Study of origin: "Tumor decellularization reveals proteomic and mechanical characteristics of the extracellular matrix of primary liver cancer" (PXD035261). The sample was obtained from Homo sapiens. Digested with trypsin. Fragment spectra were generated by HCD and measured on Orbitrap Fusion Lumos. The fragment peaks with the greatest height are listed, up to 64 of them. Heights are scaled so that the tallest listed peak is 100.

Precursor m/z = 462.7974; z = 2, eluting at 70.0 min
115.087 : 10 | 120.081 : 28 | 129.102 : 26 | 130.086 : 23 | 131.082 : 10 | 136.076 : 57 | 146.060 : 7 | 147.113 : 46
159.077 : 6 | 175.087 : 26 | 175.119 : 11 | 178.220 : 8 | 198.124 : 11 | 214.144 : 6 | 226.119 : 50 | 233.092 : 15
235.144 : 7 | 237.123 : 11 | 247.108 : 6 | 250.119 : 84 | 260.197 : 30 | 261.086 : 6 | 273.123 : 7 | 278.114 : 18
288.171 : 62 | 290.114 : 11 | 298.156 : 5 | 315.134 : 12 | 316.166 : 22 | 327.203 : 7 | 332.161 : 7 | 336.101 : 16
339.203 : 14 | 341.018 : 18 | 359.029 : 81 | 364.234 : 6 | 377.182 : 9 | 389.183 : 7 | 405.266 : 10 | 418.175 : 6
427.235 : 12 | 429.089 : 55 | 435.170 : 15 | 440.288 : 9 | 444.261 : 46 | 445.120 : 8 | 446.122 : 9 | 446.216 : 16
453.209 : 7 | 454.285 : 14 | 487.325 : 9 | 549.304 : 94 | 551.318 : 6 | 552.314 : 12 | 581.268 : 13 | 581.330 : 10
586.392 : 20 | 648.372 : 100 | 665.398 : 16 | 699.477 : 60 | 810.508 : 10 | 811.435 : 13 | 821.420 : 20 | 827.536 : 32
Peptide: PQIVNLLK
Probability: 0.99
Mods: none | Elemental formula: C43H77N11O11 | Monoisotopic mass: 923.5804 Da | Error: -0.2 ppm | Source protein: Collagen alpha-3(VI) chain (COL6A3, P12111) | Organism: Homo sapiens | Precursor neutral mass: 923.580 Da
Interpreted peaks:
mz,ion
648.372,b6-NH3
699.477,y6
226.119,b2
147.113,y1
827.536,y7
260.197,y2
129.102,y1-H2O
130.086,y1-NH3
586.392,y5
665.398,b6
454.285,parent-NH3^2+
339.203,b3
552.314,b5
198.124,a2
810.508,y7-NH3
440.288,int(IVNL)
487.325,y4
327.203,int(IVN)